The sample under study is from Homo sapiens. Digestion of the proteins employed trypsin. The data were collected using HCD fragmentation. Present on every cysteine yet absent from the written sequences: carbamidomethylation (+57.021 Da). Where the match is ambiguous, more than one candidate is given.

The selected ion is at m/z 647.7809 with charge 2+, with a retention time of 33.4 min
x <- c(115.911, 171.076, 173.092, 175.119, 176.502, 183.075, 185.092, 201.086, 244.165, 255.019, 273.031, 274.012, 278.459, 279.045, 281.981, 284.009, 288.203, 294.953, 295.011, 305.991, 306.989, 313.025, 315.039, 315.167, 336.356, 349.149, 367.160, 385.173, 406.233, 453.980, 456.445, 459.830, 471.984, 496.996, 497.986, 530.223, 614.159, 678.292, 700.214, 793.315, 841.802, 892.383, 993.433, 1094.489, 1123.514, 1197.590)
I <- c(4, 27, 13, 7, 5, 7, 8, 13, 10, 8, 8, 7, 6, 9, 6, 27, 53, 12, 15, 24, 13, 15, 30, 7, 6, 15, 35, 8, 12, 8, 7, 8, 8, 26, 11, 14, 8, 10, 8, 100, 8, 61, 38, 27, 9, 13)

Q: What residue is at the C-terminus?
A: Arginine, R.

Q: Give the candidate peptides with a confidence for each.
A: EATTVDCN(+0.98)DLR (near certain, 99%)

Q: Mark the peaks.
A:
  173.092 a2
  175.119 y1
  183.075 b2-H2O
  201.086 b2
  288.203 y2
  385.173 b4-H2O
  678.292 y5
  793.315 y6
  892.383 y7
  993.433 y8
  1094.489 y9

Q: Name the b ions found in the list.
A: b2.

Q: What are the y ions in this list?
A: y1, y2, y5, y6, y7, y8 and y9.